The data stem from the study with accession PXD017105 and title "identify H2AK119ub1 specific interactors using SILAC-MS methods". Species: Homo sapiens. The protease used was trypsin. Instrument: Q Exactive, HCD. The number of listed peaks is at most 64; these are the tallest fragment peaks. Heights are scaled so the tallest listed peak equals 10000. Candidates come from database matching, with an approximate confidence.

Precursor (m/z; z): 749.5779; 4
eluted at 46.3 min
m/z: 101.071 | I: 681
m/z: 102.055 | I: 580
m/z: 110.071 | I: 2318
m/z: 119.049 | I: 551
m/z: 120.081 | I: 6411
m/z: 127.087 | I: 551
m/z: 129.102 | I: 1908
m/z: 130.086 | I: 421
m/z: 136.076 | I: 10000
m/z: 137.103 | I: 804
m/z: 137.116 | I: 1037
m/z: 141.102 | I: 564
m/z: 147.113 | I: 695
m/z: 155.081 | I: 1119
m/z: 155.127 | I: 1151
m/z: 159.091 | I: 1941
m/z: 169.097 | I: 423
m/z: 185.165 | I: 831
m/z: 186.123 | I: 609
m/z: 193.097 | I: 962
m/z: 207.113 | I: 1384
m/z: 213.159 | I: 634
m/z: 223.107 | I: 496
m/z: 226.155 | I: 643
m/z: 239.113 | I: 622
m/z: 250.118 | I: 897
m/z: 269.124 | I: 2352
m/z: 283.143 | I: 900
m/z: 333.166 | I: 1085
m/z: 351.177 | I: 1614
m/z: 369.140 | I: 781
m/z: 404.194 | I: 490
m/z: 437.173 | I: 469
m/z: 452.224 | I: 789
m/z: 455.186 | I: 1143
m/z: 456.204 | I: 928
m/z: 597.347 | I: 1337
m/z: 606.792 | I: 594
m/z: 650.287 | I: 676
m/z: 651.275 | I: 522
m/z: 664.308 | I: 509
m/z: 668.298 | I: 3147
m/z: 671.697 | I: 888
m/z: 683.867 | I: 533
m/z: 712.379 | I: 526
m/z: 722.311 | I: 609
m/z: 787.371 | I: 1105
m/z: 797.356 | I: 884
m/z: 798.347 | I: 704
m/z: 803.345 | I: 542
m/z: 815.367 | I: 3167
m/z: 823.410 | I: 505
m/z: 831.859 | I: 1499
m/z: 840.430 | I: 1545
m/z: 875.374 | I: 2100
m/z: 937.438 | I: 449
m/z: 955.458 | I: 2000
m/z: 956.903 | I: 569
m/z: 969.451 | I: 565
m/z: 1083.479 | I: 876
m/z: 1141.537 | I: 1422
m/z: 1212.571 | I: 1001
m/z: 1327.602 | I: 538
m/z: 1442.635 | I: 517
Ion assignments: {"155.127": "y1+", "597.347": "y4+", "712.379": "y5+", "840.430": "y6+", "955.458": "y7+", "1141.537": "y8+", "1212.571": "y9+", "606.792": "y9++", "1327.602": "y10+", "664.308": "y10++", "1442.635": "y11+", "803.345": "y12++", "831.859": "y13++", "875.374": "y14++", "956.903": "y15++", "351.177": "b3+", "452.224": "b4+", "668.298": "b6+", "815.367": "b7+", "1083.479": "b10+", "137.116": "y1-H2O+", "823.410": "y6-NH3+", "333.166": "b3-H2O+", "650.287": "b6-H2O+", "651.275": "b6-NH3+", "797.356": "b7-H2O+", "798.347": "b7-NH3+", "186.123": "a2+", "787.371": "a7+", "127.087": "PG-CO internal", "155.081": "PG internal", "239.113": "HT internal", "269.124": "PGN internal", "455.186": "HTTD internal", "101.071": "imm. Q", "102.055": "imm. E", "110.071": "imm. H", "120.081": "imm. F", "136.076": "imm. Y", "159.091": "imm. W"}
Ranked matches:
1. NVHTTDFPGNYSGYDDAWDQDR[+10.0083]FEK[+8.0142]: 0.99
Chemical formula: C119[13C]12H177N29[15N]6O46
Precursor mass error: +0.4 ppm
Share of listed intensity explained: 77%
Bonds covered: 17 of 24
From protein: DNA-directed RNA polymerases I and III subunit RPAC1 (POLR1C, O15160)
Residues: 23-47
Neutral mass: 2994.282 Da